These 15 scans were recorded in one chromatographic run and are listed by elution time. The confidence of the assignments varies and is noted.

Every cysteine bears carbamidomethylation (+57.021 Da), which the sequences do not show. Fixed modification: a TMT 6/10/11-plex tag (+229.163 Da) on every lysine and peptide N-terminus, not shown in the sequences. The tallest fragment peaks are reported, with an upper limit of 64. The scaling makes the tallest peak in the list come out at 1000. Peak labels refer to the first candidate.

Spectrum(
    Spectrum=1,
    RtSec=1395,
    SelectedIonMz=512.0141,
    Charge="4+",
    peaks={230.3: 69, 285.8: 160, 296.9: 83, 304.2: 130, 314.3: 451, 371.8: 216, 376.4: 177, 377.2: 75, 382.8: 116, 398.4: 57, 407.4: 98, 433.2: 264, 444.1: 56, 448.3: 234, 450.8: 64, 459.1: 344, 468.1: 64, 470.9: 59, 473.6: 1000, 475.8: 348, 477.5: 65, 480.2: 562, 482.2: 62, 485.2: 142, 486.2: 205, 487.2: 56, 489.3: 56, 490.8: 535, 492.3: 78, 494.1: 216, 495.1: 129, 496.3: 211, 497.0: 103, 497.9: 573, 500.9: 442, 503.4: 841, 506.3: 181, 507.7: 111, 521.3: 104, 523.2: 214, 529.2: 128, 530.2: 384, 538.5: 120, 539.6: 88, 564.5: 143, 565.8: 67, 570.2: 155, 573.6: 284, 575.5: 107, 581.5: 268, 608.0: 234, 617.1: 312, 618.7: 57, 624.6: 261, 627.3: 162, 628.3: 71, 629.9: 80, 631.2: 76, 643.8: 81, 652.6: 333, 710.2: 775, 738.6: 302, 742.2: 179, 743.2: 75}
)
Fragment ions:
mz,ion
710.2,b9 2+
314.3,y5 2+
530.2,b5 2+
652.6,b8 2+
617.1,b7 2+
738.6,b10 2+
573.6,b6 2+
433.2,y3
608.0,b7-H2O 2+
371.8,y6 2+
494.1,y9 2+
742.2,y6
627.3,y5
570.2,y4
304.2,y2
507.7,precursor-H2O 4+
407.4,y7 2+
743.2,y6 isotope
628.3,y5 isotope
450.8,y8 2+
Best hit: DENKLSSAN[Deamidated]GHEER
Confidence in the match: 0.98
Intensity explained: 35%; Bonds covered: 8 of 13; Taxon: Homo sapiens

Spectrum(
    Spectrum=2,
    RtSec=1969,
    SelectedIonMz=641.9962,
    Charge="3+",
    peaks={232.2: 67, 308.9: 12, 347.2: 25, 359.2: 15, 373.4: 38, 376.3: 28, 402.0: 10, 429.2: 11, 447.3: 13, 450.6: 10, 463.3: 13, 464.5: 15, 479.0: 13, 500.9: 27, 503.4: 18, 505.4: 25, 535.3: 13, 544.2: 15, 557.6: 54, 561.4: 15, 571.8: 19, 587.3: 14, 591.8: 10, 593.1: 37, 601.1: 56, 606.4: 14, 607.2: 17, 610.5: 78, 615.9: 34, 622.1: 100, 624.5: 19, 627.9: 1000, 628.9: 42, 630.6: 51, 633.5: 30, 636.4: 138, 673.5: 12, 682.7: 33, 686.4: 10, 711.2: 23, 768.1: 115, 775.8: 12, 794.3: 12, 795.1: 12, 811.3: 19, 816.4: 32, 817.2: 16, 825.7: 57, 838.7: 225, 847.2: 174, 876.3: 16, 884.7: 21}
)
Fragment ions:
mz,ion
847.2,b13 2+
636.4,precursor-H2O 3+
232.2,y2
601.1,b9 2+
557.6,b8 2+
373.4,b4 2+
682.7,b10 2+
500.9,b7 2+
347.2,y3
Best hit: RTEEGPTLSYGR[Deamidated]DGR
Confidence in the match: 0.85
Intensity explained: 21%; Bonds covered: 7 of 14; Taxon: Homo sapiens

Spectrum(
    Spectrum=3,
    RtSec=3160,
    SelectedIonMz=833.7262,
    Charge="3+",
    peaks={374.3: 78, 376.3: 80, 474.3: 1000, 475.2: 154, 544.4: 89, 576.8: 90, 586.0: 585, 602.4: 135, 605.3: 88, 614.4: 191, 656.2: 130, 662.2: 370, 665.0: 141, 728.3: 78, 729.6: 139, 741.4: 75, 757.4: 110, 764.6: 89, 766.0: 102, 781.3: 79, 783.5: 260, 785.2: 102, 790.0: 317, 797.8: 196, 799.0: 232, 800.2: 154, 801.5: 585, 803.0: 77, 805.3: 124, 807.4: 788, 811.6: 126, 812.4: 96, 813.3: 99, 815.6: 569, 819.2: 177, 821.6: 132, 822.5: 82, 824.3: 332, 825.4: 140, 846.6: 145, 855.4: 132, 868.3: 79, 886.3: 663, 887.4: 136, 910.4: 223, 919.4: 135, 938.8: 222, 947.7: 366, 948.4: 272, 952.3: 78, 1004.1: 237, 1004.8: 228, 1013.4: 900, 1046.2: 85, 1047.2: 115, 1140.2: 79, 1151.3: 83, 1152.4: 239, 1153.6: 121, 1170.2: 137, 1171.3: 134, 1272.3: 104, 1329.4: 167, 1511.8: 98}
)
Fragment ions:
mz,ion
474.3,y4
1013.4,b20 2+
807.4,y16 2+
886.3,b8 or y18 2+
586.0,y11 2+ or b11 2+
662.2,y6
947.7,b19 2+
790.0,y7 or b16-H2O 2+
1152.4,y11-H2O
799.0,b16 2+
910.4,b18-H2O 2+
938.8,b19-H2O 2+
614.4,y12 2+
1329.4,b13
475.2,y4 isotope
665.0,y13 2+ or b13 2+
1170.2,y11
919.4,b18 2+
855.4,b17 2+
1272.3,b12
785.2,b7
605.3,y5 or y12-H2O 2+
868.3,b8-H2O
728.3,b6
374.3,b2
Best hit: GSP[Oxidation]GPSGTP[Oxidation]GDTGPP[Oxidation]GLQGMP[Oxidation]GER
Confidence in the match: 0.65

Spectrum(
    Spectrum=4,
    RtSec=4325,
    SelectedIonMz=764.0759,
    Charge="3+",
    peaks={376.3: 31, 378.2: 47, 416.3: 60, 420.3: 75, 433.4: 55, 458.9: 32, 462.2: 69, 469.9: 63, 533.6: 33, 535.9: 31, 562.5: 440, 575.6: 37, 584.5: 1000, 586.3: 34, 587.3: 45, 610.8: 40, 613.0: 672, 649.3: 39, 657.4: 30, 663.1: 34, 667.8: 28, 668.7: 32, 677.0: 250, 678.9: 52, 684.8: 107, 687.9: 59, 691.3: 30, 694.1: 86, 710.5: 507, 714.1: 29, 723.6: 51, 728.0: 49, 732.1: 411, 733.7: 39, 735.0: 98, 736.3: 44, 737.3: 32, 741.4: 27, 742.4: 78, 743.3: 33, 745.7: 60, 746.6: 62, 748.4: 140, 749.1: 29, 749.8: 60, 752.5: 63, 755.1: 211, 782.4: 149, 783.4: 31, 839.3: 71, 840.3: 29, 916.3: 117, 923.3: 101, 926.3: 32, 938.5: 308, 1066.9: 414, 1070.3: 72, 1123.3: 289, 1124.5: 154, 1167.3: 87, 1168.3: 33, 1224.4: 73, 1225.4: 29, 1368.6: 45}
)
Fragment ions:
mz,ion
584.5,y10 2+
613.0,y11 2+
562.5,b10 2+
938.5,b8 or y18 2+
1123.3,b10
677.0,y12 2+
755.1,y14 2+
1124.5,b10 isotope
782.4,b6
748.4,y5
916.3,y7
1167.3,y10
1224.4,y11
1070.3,y9
839.3,b7
687.9,b13 2+
736.3,b14 2+
610.8,b11 2+
1168.3,y10 isotope
376.3,y1
783.4,b6 isotope
691.3,y4
1225.4,y11 isotope
840.3,b7 isotope
Best hit: GEP[Oxidation]GPVGVQGPPGPAGEEGK
Confidence in the match: 0.70

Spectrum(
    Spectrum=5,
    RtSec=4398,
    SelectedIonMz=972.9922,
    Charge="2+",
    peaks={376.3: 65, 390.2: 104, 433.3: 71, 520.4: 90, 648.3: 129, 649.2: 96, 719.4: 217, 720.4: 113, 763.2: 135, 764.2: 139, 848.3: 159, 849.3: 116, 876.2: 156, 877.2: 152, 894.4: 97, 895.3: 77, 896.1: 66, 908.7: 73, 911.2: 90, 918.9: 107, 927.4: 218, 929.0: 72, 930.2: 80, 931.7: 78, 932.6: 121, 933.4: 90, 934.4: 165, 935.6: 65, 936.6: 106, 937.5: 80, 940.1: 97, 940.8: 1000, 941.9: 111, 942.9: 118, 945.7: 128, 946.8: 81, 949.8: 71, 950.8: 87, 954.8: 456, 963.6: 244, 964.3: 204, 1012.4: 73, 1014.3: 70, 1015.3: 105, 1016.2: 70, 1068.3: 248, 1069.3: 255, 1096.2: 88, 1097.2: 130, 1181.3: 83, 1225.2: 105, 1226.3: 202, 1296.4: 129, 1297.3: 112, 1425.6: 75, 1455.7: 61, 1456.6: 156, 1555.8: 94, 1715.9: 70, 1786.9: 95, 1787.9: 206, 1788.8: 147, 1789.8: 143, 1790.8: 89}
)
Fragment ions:
mz,ion
1068.3,y9
963.6,precursor-H2O 2+
719.4,y6
848.3,y7 or a5
876.2,b5
763.2,b4
648.3,y5
1296.4,b9
720.4,y6 isotope
1297.3,b9 isotope
1096.2,b7
1181.3,y10
433.3,y2
376.3,y1
1455.7,y12
Best hit: CVCNLGYEAGASGK as its M+1 isotope
Confidence in the match: 0.90
Lower-ranked matches: CVCN[Deamidated]LGYEAGASGK (0.05)
The 1 Da shift has two readings: isotope or deamidation.
Intensity explained: 23%; Bonds covered: 8 of 13; Taxon: Homo sapiens

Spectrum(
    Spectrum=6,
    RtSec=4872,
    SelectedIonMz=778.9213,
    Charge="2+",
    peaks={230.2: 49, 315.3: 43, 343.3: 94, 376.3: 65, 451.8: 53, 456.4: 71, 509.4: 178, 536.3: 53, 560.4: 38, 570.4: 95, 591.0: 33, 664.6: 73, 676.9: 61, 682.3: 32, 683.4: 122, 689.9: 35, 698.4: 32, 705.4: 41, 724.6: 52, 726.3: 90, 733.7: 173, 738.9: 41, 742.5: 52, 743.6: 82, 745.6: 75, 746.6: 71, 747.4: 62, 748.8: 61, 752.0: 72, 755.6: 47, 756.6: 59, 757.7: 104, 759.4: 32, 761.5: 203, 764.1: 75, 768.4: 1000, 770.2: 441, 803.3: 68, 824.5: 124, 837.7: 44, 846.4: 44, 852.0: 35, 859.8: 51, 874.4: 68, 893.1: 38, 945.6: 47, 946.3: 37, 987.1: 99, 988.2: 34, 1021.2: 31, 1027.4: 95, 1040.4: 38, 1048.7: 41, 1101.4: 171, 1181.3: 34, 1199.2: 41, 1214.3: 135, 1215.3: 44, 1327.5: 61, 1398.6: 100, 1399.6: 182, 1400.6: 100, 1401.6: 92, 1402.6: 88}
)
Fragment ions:
mz,ion
770.2,precursor-H2O 2+
1101.4,y6
824.5,y4
570.4,b3
343.3,b1
456.4,b2
376.3,y1
536.3,y2
315.3,a1
Best hit: LLNYCQCK
Confidence in the match: 0.99
Intensity explained: 20%; Bonds covered: 6 of 7; Taxon: Homo sapiens

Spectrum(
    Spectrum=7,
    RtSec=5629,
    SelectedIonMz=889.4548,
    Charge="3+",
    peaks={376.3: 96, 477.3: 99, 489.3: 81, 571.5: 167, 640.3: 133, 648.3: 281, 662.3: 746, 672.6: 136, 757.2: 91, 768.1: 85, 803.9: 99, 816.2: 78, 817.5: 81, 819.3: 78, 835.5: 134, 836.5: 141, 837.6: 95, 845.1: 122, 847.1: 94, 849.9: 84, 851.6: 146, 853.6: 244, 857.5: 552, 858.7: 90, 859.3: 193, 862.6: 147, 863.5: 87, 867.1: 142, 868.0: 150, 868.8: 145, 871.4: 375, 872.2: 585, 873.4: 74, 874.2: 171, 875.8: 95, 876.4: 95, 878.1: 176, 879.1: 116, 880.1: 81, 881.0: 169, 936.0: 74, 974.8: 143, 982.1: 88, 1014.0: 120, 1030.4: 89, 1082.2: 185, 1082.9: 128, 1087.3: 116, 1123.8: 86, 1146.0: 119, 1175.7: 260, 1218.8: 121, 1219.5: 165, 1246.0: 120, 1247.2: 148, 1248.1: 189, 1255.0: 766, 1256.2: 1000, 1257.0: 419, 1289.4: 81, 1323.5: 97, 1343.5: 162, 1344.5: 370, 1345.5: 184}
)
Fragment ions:
mz,ion
662.3,b7 2+
1344.5,y10
1175.7,y16 2+
1082.2,y15 2+
1345.5,y10 isotope
878.1,b5
1247.2,y9
851.6,y11 2+
974.8,y13 2+
672.6,y10 2+
640.3,y3
1014.0,b14 2+
1146.0,b16 2+
879.1,b5 isotope
1087.3,y8
875.8,b12 2+
847.1,b11 2+
1030.4,y7
819.3,b10 2+
Best hit: SWSQCSKPCGGGFQ[Deamidated]YTK
Confidence in the match: 0.60
Lower-ranked matches: SWSQ[Deamidated]CSKPCGGGFQYTK (0.15); SWSQCSKPCGGGFQYTK as its M+1 isotope (0.10)
The 1 Da shift has two readings: isotope or deamidation.
Taxon: Homo sapiens

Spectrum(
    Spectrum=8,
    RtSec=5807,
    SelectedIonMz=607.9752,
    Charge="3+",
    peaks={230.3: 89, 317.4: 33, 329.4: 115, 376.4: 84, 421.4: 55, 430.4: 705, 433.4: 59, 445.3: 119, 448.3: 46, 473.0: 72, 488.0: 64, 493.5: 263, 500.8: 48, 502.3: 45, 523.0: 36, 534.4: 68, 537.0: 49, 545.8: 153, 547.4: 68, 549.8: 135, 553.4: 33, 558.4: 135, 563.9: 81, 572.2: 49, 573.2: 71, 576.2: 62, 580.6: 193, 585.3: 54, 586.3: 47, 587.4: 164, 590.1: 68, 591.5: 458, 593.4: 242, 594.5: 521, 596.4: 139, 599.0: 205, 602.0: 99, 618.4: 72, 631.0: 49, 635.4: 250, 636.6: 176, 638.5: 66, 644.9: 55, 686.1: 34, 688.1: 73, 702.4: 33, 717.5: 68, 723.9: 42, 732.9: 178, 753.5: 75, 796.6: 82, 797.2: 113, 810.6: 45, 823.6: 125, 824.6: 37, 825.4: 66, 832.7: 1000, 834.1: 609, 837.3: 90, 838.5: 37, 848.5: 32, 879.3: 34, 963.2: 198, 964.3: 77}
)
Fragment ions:
mz,ion
430.4,y6 2+
594.5,b9 2+
635.4,y4
602.0,precursor-H2O 3+
376.4,y1
753.5,y12 2+
688.1,y11 2+
534.4,y3
547.4,b3
717.5,b5
638.5,y10 2+
433.4,y2
644.9,b10 2+
448.3,b2
723.9,b12 2+
317.4,b1
553.4,y8 2+
848.5,b6
Best hit: SMVAVMDSDTTGK with a sodium ion in place of a proton (+21.982 Da) (unlocalised)
Confidence in the match: 0.90
Taxon: Homo sapiens

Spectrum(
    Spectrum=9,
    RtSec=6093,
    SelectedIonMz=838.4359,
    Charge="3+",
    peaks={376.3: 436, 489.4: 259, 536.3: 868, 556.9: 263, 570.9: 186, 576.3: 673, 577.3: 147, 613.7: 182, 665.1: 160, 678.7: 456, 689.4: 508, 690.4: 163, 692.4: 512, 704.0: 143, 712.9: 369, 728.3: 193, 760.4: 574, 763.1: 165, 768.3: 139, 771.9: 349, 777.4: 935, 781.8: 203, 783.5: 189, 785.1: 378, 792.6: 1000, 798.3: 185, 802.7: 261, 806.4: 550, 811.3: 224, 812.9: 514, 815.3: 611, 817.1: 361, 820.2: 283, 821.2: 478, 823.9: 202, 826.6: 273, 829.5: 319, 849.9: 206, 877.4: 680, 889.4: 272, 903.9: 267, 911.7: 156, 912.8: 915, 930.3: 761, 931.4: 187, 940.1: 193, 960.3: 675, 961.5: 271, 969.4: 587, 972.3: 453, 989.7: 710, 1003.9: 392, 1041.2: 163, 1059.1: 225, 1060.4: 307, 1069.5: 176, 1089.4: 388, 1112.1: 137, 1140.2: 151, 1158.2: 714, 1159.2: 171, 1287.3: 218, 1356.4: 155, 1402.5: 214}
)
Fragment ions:
mz,ion
792.6,y13 2+
777.4,b13 2+
912.8,b16 2+
930.3,b7
877.4,b15 2+
960.3,y7
576.3,y3
815.3,b6
969.4,b17 2+
760.4,y5
812.9,b14 2+
689.4,y4
376.3,y1
1089.4,y8
712.9,b12 2+
889.4,y6
961.5,y7 isotope
903.9,b16-H2O 2+
489.4,y2
1287.3,b11
849.9,y14 2+
728.3,y11 2+
783.5,y13-H2O 2+
931.4,b7 isotope
798.3,b6-NH3
613.7,y9 2+
1069.5,b19 2+
690.4,y4 isotope
577.3,y3 isotope
768.3,b13-H2O 2+
Best hit: DQGLGDN[Deamidated]GATQHEAEALSLK
Confidence in the match: 0.98
Intensity explained: 54%; Bonds covered: 12 of 19; Taxon: Homo sapiens

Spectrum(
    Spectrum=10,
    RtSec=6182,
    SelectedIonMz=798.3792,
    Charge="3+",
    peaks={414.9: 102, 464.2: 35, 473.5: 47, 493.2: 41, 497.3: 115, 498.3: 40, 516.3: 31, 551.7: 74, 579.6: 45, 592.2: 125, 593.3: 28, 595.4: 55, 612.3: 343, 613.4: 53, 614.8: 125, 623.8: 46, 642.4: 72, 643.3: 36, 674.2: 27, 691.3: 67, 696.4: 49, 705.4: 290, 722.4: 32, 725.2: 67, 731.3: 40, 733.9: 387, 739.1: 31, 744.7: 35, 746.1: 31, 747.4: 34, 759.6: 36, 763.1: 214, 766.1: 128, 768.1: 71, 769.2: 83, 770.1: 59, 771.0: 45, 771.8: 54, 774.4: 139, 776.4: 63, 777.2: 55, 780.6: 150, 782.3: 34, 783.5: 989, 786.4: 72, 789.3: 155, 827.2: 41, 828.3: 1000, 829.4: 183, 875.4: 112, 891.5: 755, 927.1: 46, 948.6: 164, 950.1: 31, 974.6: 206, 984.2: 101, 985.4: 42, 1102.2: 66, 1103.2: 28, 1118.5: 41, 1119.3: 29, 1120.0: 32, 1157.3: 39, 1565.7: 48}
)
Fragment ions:
mz,ion
828.3,y7
783.5,b14 2+
733.9,b13 2+
705.4,b12 2+
974.6,b7
829.4,y7 isotope
774.4,b14-H2O 2+
614.8,b11-H2O 2+
875.4,b6
414.9,y7 2+
984.2,y9
595.4,b10 2+
1565.7,b14
623.8,b11 2+
731.3,y6
464.2,y8 2+
746.1,b5
674.2,y5
Best hit: AENN[Deamidated]SEVGASGYGVPGPTWDR
Confidence in the match: 0.45
Lower-ranked matches: AEN[Deamidated]NSEVGASGYGVPGPTWDR (0.40)
Too few site-determining ions to place the modification firmly.
Taxon: Homo sapiens

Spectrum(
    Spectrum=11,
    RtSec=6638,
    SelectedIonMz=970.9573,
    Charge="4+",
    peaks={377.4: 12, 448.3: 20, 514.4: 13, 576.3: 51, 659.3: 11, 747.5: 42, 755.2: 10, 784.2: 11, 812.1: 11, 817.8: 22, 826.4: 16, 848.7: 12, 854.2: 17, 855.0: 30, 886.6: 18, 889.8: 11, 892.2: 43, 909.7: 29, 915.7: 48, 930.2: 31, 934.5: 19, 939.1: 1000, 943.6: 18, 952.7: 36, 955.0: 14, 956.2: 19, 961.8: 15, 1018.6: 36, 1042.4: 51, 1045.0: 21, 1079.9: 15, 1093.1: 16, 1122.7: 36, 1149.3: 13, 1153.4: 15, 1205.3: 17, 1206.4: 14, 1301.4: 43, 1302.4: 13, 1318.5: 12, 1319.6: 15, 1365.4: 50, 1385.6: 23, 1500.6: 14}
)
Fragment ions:
mz,ion
1365.4,b10-NH3
892.2,b20 3+
747.5,b4
1018.6,b23 3+
1122.7,b26 3+
909.7,y22 3+
1045.0,y26 3+
Best hit: VECEPPPDTQCHVTCQQHQLSYEALQPELR as its M+2 isotope
Confidence in the match: 0.50
Lower-ranked matches: VECEPPPDTQCHVTCQQ[Deamidated]HQLSYEALQPELR as its M+1 isotope (0.10); VECEPPPDTQCHVTCQ[Deamidated]QHQLSYEALQPELR as its M+1 isotope (0.10); VECEPPPDTQCHVTCQQHQ[Deamidated]LSYEALQPELR as its M+1 isotope (0.05)
The 1 Da shift has two readings: isotope or deamidation.

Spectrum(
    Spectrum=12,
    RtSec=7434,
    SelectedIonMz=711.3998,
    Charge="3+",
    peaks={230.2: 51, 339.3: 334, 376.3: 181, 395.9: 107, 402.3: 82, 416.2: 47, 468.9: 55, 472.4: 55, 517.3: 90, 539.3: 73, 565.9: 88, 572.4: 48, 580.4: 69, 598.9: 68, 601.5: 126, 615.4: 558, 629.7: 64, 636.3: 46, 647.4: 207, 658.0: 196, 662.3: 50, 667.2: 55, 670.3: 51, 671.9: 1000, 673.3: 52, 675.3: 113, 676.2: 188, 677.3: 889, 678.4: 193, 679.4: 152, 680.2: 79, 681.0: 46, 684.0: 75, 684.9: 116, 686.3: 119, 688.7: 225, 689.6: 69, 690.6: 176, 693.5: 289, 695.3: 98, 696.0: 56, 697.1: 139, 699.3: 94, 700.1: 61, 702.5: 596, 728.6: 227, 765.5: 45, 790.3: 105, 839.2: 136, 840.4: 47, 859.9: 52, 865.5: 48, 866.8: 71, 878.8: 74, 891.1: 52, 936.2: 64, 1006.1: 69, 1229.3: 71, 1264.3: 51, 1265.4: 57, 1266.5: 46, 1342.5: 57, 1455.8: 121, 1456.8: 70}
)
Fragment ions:
mz,ion
671.9,b12 2+
677.3,y4
615.4,b11 2+
339.3,y4 2+
728.6,b13 2+
647.4,y10 2+
678.4,y4 isotope
676.2,y11 2+
376.3,y1
839.2,b7
1455.8,b13
395.9,y5 2+
790.3,y5
517.3,b9 2+
565.9,b10 2+
402.3,b2
878.8,b16 2+
1456.8,b13 isotope
580.4,y3
598.9,y9 2+
1342.5,b12
468.9,b8 2+
572.4,b4
Best hit: GDP[Oxidation]GPP[Oxidation]GPPPVILPGM[Oxidation]K
Confidence in the match: 0.35
Lower-ranked matches: GDP[Oxidation]GPP[Oxidation]GPPPVILP[Oxidation]GMK (0.30)
Too few site-determining ions to place the modification firmly.

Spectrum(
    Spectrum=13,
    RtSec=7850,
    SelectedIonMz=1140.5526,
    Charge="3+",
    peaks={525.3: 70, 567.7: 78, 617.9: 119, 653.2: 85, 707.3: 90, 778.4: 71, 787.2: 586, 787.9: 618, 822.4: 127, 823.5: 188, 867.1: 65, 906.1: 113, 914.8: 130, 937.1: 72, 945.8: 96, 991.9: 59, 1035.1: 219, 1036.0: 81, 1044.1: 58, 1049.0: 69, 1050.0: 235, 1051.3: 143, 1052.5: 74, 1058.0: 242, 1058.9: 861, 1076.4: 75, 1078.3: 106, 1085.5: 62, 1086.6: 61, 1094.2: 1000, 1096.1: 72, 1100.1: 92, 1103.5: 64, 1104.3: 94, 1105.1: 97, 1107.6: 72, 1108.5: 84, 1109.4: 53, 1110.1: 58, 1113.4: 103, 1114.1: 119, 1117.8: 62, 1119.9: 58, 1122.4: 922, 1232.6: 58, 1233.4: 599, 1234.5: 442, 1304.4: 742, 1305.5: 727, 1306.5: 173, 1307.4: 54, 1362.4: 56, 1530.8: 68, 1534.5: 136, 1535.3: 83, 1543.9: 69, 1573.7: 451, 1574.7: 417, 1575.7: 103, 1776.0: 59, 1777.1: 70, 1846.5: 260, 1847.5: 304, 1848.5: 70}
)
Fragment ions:
mz,ion
1094.2,y23 2+
1058.9,y22 2+
1304.4,b12
1233.4,b11
787.2,y16 2+
1573.7,y16
1234.5,b11 isotope
1574.7,y16 isotope
1847.5,b18 isotope
1846.5,b18
1058.0,b22 2+
1035.1,b9
1534.5,b32-H2O 2+ or b32-NH3 2+
914.8,b18-H2O 2+
906.1,b8
945.8,y20 2+
707.3,y6
653.2,y12 2+
1036.0,b9 isotope
937.1,y8
991.9,b20-H2O 2+
1362.4,y13
Best hit: SGSTSSGLEVVAPEGTSAPGGGPGTLDDSATICR
Confidence in the match: 0.90
Intensity explained: 55%; Bonds covered: 10 of 33; Taxon: Homo sapiens

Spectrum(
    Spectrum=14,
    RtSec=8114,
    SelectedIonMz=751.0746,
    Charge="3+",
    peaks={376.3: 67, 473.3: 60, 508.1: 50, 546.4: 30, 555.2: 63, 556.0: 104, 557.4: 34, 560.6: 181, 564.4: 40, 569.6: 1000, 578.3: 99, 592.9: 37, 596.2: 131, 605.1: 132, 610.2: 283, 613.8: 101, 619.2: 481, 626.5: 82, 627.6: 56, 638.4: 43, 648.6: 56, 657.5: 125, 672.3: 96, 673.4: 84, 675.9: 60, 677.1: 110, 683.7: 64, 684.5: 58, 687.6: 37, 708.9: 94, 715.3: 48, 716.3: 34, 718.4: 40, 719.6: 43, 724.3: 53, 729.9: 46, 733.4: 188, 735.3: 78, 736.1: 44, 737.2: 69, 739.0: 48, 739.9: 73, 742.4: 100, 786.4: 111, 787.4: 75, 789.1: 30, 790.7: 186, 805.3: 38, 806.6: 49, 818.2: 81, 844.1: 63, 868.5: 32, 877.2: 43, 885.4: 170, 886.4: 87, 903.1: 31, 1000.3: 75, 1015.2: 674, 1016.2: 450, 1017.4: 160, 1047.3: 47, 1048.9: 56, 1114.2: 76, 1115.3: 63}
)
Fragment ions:
mz,ion
569.6,b9 2+
1015.2,y8
619.2,b10 2+
1016.2,y8 isotope
733.4,y12 2+
560.6,b9-H2O 2+ or b9-NH3 2+
885.4,b7
786.4,b6
886.4,b7 isotope
626.5,y10 2+
818.2,y14 2+
1000.3,b8
683.7,y11 2+
805.3,y6
Best hit: TVVSGLVN[Deamidated]HVPLEQMQNR
Confidence in the match: 0.95
Intensity explained: 50%; Bonds covered: 7 of 17; Taxon: Homo sapiens

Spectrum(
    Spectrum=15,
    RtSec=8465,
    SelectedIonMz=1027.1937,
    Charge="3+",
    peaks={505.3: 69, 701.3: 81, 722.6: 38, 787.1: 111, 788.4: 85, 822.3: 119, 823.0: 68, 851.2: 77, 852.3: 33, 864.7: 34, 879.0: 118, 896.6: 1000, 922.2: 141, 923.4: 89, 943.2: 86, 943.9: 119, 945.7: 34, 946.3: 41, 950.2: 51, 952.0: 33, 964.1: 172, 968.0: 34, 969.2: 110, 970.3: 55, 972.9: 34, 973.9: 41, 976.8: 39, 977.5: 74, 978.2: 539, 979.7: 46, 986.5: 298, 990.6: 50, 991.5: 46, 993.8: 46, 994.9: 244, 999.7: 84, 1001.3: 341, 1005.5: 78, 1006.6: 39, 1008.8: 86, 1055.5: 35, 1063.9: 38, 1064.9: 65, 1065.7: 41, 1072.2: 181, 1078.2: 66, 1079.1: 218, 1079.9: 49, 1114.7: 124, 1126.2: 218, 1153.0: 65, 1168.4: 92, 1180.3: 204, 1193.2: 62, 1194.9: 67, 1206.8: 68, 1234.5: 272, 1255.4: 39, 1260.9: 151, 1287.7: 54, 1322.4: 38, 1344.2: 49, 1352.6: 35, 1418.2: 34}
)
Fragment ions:
mz,ion
1001.3,b13 2+
1079.1,b15 2+
1114.7,b16 2+
943.9,b12 2+
822.3,b10 2+
879.0,b11 2+
787.1,b9 2+
505.3,y2
Best hit: IKEDLEEQEALEDGVACADEK as its M+1 isotope
Confidence in the match: 0.95
Intensity explained: 17%; Bonds covered: 8 of 20; Taxon: Homo sapiens

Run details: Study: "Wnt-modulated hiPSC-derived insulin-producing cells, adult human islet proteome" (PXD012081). Biological source: Homo sapiens. Conditions of this sample: run type: fraction series; material: hiPSC-derived pancreatic endocrine cells and adult pancreatic islets (mixed in TMT pool); extract: basic pH reversed-phase peptide fraction. The proteins underwent trypsin digestion. Recorded with CID fragmentation (instrument: Orbitrap Fusion). Low-resolution MS/MS; allow 0.5 m/z on fragment masses.